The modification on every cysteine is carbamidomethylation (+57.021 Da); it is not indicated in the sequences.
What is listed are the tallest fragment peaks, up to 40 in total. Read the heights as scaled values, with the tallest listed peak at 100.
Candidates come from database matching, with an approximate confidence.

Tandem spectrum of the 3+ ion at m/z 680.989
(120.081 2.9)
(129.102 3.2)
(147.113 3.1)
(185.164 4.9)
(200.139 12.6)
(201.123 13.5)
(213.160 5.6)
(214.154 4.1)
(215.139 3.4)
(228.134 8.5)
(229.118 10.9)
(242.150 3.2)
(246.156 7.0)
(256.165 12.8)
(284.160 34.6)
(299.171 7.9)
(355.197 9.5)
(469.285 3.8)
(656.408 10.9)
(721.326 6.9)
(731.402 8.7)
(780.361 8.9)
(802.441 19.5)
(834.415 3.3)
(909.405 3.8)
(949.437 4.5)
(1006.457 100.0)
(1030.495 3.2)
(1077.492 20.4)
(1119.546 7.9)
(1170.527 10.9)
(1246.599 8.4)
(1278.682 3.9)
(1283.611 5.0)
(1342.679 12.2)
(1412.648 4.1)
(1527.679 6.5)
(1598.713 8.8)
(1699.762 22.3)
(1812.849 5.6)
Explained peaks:
129.10  y1-H2O
147.11  y1
201.12  a2
229.12  b2
1170.53  y11
1283.61  y12
1412.65  y13
1527.68  y14
1598.71  y15
1699.76  y16
1812.85  y17
Peptide candidates:
#1 DLITADELSDDGAKETYGK | 0.90
Formula: C86H137N21O36 | Backbone bonds with an ion: 8 of 18 | Residues whose order the peaks leave open: D1-L2, S9-G18

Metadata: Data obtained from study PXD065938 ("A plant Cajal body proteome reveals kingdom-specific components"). The sample is from Nicotiana benthamiana. Conditions of this sample: material: leaf nuclear fractions and isolated Cajal bodies; extract: fluorescence-activated sorted nuclei and particles, crosslink reversed; method: label-free, Orbitrap Exploris 480, top20 HCD; pooled peak list. Proteolysis: trypsin. Multiply charged fragments may be listed at their singly charged m/z, since the data were charge-deconvoluted.